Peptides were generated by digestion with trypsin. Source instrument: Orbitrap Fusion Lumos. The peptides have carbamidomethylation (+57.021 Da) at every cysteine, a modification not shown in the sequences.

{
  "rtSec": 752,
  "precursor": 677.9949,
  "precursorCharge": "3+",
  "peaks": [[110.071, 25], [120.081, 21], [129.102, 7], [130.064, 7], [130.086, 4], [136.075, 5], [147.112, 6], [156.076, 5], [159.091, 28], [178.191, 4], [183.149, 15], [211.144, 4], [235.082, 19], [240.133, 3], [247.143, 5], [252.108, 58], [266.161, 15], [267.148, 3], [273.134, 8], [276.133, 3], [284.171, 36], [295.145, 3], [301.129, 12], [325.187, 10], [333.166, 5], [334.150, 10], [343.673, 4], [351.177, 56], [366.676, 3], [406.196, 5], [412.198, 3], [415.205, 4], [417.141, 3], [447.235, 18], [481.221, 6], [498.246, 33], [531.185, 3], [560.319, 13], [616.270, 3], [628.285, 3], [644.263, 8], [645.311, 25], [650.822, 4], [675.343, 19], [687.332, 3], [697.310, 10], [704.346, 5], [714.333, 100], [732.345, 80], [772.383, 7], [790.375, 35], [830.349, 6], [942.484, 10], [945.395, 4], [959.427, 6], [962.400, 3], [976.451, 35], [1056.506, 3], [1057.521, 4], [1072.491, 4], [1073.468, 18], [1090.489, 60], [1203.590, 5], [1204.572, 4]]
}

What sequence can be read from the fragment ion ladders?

Precursor record: m/z 677.9949 | charge 3+ | neutral mass 2030.963 Da.

y ladder (C-terminus first), start = water + proton (19.018):
y1 147.112: +128.094 = K
y2 284.171: +137.059 = H
y3 447.235: +163.064 = Y
y4 560.319: +113.084 = L/I
y5 675.343: +115.024 = D
y6 790.375: +115.032 = D
y7 976.451: +186.076 = W
y8 1090.489: +114.038 = N
y9 1203.590: +113.101 = L/I
Mass difference, last y ion to MH+: 828.38 = a stretch of undetermined residues

Series: b; read from: N-terminus; start: a proton (1.007):
b2 252.108: +251.101 = a gap, perhaps H + N
b3 351.177: +99.069 = V
b4 498.246: +147.069 = F
b5 645.311: +147.065 = F
b6 732.345: +87.034 = S
b8 942.484: +210.139 = a gap, perhaps L/I + P

Across the two ladders, b 732.345 to the complement of y 1203.590: 97.04 = P

Result: (251.101 Da)VFFSPLNWDDLYHK, incomplete where a mass is shown. I and L are not distinguished.

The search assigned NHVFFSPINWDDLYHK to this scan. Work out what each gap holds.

The gap of 251.101 is NH, calculated 251.102.
Total: 2030.964 Da calculated, 2030.963 Da from the precursor.

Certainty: 0.99
Marked peaks:
  147.112 y1
  284.171 y2
  447.235 y3
  560.319 y4
  675.343 y5
  790.375 y6
  976.451 y7
  1090.489 y8
  1203.590 y9
  650.822 y10 2+
  252.108 b2
  351.177 b3
  498.246 b4
  645.311 b5
  732.345 b6
  366.676 b6 2+
  415.205 b7 2+
  942.484 b8
  129.102 y1-H2O
  130.086 y1-NH3
  266.161 y2-H2O
  267.148 y2-NH3
  959.427 y7-NH3
  1072.491 y8-H2O
  1073.468 y8-NH3
  235.082 b2-NH3
  333.166 b3-H2O
  334.150 b3-NH3
  481.221 b4-NH3
  628.285 b5-NH3
  714.333 b6-H2O
  406.196 b7-H2O 2+
  704.346 a6
  183.149 PI-CO internal
  211.144 PI internal
  247.143 VF internal
  273.134 NW-CO internal
  295.145 FF internal
  301.129 NW internal
  325.187 PIN internal
  417.141 WDD internal
  531.185 NWDD internal
  110.071 H immonium
  120.081 F immonium
  136.075 Y immonium
  159.091 W immonium